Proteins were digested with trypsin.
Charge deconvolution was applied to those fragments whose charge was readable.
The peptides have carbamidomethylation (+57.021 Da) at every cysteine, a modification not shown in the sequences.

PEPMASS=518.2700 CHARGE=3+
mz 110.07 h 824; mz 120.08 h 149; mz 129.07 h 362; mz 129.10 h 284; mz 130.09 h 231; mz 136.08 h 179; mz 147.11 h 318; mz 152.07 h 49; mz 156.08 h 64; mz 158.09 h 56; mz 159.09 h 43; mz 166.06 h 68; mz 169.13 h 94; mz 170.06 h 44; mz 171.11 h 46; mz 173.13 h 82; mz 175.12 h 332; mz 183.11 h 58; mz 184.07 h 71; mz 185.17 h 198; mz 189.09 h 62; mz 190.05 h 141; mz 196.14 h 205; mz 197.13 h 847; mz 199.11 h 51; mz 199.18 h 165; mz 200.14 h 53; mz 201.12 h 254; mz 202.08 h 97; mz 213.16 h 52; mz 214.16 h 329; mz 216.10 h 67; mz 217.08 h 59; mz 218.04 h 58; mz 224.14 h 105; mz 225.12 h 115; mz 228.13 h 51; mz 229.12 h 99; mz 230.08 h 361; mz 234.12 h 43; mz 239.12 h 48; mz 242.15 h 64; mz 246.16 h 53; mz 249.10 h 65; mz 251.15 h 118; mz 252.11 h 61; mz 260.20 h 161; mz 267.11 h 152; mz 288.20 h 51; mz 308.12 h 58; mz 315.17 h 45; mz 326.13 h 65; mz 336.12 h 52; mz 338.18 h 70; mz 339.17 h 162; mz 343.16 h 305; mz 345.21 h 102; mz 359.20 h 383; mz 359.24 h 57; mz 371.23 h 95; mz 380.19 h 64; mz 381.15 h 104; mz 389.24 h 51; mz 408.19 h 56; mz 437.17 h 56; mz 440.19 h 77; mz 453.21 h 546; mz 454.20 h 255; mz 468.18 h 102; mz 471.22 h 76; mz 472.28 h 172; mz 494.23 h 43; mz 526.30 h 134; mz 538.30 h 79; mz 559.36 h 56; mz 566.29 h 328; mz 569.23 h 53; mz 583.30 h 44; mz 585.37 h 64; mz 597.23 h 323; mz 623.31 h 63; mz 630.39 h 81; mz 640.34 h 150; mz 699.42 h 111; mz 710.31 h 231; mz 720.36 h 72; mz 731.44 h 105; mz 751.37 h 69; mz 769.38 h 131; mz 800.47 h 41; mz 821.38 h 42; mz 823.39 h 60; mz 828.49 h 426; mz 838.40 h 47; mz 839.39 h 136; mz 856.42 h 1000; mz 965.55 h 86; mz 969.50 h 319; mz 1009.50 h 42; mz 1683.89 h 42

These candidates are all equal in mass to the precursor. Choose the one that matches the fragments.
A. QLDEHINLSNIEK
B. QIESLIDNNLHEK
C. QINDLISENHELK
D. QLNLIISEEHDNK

Choose C, QINDLISENHELK.

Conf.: very strong, 99%
Fragment matches: 147.11 y1, 260.20 y2, 389.24 y3, 526.30 y4, 640.34 y5, 769.38 y6, 856.42 y7, 969.50 y8, 242.15 b2, 471.22 b4, 129.10 y1-H2O, 130.09 y1-NH3, 371.23 y3-H2O, 623.31 y5-NH3, 751.37 y6-H2O, 838.40 y7-H2O, 839.39 y7-NH3, 224.14 b2-H2O, 225.12 b2-NH3, 338.18 b3-H2O, 339.17 b3-NH3, 453.21 b4-H2O, 454.20 b4-NH3, 566.29 b5-H2O, 1009.50 b9-H2O, 214.16 a2, 343.16 int. IND, 380.19 int. HEL, 381.15 int. ENH, 468.18 int. SENH, 494.23 int. NHEL, 110.07 immonium H